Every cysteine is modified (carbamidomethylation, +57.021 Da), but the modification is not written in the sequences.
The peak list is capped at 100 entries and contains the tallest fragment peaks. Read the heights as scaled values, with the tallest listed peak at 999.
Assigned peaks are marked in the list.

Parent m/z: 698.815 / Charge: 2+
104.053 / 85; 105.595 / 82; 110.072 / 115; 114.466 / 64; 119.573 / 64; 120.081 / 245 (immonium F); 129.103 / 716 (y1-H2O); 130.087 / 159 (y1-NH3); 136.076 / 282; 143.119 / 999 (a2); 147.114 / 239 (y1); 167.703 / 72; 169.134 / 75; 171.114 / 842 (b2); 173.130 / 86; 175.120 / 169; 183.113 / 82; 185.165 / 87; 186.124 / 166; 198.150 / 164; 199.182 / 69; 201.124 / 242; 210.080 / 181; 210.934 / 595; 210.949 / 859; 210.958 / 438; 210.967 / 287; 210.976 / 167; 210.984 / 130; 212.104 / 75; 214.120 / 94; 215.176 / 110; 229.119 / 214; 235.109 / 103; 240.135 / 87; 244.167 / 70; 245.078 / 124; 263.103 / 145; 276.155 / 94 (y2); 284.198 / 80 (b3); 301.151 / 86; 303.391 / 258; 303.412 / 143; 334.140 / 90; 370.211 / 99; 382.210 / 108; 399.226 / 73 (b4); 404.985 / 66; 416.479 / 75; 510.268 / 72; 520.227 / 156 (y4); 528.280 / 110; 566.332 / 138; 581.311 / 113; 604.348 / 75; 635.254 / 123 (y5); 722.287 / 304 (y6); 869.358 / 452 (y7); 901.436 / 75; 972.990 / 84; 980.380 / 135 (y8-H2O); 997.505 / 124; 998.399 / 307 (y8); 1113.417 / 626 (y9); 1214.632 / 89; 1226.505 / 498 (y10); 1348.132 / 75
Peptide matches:
1. AVLDEFSDDEEK 99%
Chemical formula: C59H89N13O26; Explained intensity: 45%; Backbone bonds with an ion: 9 of 11; Neutral mass: 1395.615 Da

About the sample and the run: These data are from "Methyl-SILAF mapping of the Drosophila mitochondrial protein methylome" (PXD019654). Derived from Drosophila melanogaster. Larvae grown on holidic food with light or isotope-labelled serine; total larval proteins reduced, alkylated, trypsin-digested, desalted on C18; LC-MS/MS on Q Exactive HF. The peptides result from digestion with trypsin. The peptide ions were fragmented by HCD.